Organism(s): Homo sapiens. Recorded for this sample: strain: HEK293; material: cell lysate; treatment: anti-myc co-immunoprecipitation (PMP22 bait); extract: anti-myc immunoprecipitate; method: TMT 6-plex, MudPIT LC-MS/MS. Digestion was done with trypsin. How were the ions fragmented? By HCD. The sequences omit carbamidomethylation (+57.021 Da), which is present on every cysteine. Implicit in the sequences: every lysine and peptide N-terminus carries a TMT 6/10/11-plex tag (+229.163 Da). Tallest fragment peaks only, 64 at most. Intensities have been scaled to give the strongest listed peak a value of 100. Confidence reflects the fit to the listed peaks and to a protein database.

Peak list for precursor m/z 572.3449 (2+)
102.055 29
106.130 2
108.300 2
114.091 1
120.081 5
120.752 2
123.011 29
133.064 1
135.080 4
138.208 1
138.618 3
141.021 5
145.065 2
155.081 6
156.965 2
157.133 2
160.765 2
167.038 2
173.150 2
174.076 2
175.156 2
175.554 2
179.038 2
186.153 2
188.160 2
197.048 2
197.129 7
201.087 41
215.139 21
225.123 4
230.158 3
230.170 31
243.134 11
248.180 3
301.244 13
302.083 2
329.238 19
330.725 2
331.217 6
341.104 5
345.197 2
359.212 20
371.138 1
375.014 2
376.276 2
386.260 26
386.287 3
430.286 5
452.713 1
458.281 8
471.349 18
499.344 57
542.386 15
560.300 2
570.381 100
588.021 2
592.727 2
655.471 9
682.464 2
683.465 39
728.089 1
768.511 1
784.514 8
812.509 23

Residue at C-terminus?
A (alanine).

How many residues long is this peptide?
9 residues.

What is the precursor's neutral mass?
Neutral mass = 2 × (m/z − 1.00728) = 1142.675 Da.

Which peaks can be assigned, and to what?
[(329.238, "b1"), (386.260, "b2"), (499.344, "b3"), (570.381, "b4"), (683.465, "b5"), (812.509, "b6"), (201.087, "y2-H2O"), (301.244, "a1"), (471.349, "a3"), (542.386, "a4"), (655.471, "a5"), (784.514, "a6"), (215.139, "int(LE-CO)"), (225.123, "int(LE-H2O)"), (243.134, "int(LE)"), (102.055, "E immonium"), (230.170, "whole tag")]

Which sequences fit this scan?
VGLALELEA
Confidence in the match: very high, 99%
Lower-ranked matches: none close

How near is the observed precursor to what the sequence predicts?
The calculated value is m/z 572.3448, and the resulting error is +0.2 ppm.